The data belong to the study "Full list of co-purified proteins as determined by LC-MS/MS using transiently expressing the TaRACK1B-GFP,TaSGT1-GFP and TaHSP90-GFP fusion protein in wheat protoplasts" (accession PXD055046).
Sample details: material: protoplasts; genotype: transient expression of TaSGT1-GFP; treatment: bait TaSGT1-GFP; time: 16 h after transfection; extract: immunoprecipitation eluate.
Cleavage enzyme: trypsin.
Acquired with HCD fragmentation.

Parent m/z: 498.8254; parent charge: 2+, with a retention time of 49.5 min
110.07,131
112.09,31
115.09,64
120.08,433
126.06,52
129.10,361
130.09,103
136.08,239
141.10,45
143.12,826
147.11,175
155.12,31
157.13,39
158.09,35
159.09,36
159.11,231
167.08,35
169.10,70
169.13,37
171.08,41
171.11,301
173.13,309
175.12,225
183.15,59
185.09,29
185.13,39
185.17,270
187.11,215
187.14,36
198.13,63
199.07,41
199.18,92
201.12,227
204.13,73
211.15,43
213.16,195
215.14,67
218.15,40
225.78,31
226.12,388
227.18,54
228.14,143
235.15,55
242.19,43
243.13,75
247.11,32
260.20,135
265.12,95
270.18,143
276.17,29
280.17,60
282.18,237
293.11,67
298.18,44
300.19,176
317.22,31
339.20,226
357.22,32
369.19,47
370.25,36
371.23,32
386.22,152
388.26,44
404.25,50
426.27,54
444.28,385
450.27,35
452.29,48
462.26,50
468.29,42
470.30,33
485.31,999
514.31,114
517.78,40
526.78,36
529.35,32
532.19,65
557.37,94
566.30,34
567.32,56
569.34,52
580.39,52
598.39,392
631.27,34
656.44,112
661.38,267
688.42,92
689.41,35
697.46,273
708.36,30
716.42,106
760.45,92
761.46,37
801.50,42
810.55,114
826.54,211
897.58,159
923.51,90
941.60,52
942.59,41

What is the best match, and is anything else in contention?
1) VSLVLPQLK (confidence 99%)

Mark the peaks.
y(4): 485.31
y(5): 598.39
y(1)-H2O: 129.10
y(6): 697.46
b(3)-H2O: 282.18
a(2): 159.11
int LPQ: 339.20
b(2): 187.11
b(3): 300.19
y(1): 147.11
y(8): 897.58
y(2): 260.20
y(7): 810.55
y(1)-NH3: 130.09
b(2)-H2O: 169.10
int LPQL: 452.29
y(3): 388.26
y(2)-H2O: 242.19
y(4)-NH3: 468.29
y(3)-H2O: 370.25
y(3)-NH3: 371.23

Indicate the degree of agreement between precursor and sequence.
m/z calculated: 498.8262. Resulting error: -1.7 ppm.

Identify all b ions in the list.
b2 and b3.

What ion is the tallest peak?
m/z 485.31 is due to y(4), that is, the last 4 residues (PQLK), charge 1+.